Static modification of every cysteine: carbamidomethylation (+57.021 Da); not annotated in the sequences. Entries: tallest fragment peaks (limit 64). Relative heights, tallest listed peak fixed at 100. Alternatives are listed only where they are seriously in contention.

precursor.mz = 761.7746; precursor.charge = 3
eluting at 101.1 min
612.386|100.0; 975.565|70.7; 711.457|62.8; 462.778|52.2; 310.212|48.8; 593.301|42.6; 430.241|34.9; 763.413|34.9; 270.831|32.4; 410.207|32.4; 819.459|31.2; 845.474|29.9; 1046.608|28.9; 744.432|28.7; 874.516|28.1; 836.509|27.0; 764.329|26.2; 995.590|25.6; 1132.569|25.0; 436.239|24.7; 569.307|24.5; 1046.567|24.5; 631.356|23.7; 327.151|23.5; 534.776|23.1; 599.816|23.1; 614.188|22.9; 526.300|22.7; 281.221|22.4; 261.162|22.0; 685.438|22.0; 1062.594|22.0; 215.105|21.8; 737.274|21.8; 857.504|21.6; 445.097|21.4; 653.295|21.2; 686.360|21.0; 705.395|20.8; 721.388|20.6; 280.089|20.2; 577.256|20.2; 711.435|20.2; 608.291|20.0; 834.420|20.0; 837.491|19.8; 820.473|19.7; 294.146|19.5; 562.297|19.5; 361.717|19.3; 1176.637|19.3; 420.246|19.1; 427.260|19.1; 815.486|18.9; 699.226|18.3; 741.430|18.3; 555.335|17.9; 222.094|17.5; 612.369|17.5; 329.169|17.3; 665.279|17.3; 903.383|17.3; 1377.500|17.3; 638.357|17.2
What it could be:
#1 QANLVTLLAALEATYVPLQVR (0.90)
Molecular formula: C104H175N27O30
Backbone bonds with an ion: 7 of 20
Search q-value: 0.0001
Order taken from the database: Q1-V5, T6-A10, L11-E12, P17-R21
Peak assignments:
- int VPL, 310.21
- b4-NH3, 410.21
- b5, 526.30
- y5, 612.39
- y6, 711.46
- y15-NH3++, 820.47
- y7, 874.52
- y8, 975.57
- b10, 995.59
- y9, 1046.61

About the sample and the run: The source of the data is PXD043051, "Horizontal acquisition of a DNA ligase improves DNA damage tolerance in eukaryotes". The sample was prepared from Adineta vaga. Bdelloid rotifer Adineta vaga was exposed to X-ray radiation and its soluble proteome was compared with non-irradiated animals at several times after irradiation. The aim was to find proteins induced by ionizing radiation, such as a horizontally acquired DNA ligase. Experimental condition: material: whole animal soluble protein extract. Proteolysis: trypsin. Run on timsTOF Pro.